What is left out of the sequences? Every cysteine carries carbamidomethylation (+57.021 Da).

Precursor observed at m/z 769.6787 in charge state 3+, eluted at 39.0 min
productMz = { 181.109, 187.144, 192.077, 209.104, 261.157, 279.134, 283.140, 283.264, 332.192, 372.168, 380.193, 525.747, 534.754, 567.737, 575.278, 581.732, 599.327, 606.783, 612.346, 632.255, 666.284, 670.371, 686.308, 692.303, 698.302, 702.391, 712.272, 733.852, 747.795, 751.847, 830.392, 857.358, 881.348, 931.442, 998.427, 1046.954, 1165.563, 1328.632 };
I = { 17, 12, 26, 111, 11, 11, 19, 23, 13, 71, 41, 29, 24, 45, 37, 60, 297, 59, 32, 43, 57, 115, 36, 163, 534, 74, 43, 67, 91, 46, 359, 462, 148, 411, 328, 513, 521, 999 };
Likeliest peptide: ITPPANPCEDGSHTCAPAGQAR
Probability correct: 90%
Modified residues: only the fixed ones
Error: -1.1 ppm
Intensity explained: 54%
Cleavages seen: 9 of 21
From protein: Nidogen-2 (NID2, Q14112)
Position in protein: 845-866
Precursor neutral mass: 2306.014 Da
Termini: one end was not made by the enzyme
Order not fixed by the main ion series: I1-T2, P4-N6, P7-D10, G11-S12, P17-R22
Ion assignments: 698.302 y(20)^3 | 1046.954 y(20)^2 | 857.358 y(16)^2 | 931.442 y(9) | 830.392 y(8) | 998.427 y(19)^2 | 599.327 y(6) | 670.371 y(7) | 606.783 y(12)^2 | 380.193 internal-PPAN | 525.747 y(10)-18^2 | 534.754 y(10)^2 | 283.140 internal-PAN | 187.144 a(2)

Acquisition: Organism(s): Homo sapiens. Sample conditions: clinical group: ovarian cancer metastasis; extract: ECM enrichment, urea solubilization, trypsin digest. The digestion used trypsin. Instrument = Q Exactive.